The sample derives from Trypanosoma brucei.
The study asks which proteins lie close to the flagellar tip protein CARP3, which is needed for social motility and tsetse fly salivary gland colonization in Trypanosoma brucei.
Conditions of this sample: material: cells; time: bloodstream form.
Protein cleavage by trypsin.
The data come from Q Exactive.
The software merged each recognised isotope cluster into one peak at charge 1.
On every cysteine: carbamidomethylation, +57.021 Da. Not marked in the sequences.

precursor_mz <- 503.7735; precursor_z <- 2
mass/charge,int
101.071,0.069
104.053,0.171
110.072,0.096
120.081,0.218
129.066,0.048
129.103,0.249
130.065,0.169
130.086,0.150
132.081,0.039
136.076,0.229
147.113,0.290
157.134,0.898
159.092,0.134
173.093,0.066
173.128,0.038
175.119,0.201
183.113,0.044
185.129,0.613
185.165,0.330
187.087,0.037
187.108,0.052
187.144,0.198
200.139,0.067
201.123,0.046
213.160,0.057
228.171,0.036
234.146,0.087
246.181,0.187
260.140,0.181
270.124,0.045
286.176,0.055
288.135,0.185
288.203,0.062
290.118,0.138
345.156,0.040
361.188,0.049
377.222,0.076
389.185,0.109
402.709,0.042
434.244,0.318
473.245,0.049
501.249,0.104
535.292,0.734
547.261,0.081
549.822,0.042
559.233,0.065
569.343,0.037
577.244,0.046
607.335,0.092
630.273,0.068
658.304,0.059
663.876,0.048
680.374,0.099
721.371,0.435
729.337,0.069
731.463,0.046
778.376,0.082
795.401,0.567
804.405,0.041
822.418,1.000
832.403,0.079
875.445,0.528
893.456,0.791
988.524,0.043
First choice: IATWTGMVK (prob. 99%)
Chemical formula: C46H75N11O12S
Calculated monoisotopic mass: 1005.5317 Da
Explained intensity: 67%
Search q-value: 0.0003
Measured neutral mass: 1005.532 Da
Order not shown by the fragments: none
Ion assignments: 822.42: y7, 157.13: a2, 893.46: y8, 535.29: y5, 185.13: b2, 875.45: y8-H2O, 721.37: y6, 434.24: y4, 147.11: y1, 129.10: y1-H2O, 246.18: y2, 288.14: int TW, 260.14: int TW-CO, 104.05: imm. M, 130.09: y1-NH3, 290.12: int TGM, 159.09: imm. W, 389.19: int TWT, 377.22: y3, 173.09: int AT, 286.18: b3, 361.19: y6 2+, 270.12: int TW-H2O, 402.71: y7-H2O 2+, 804.41: y7-H2O, 345.16: int WTG, 228.17: y2-H2O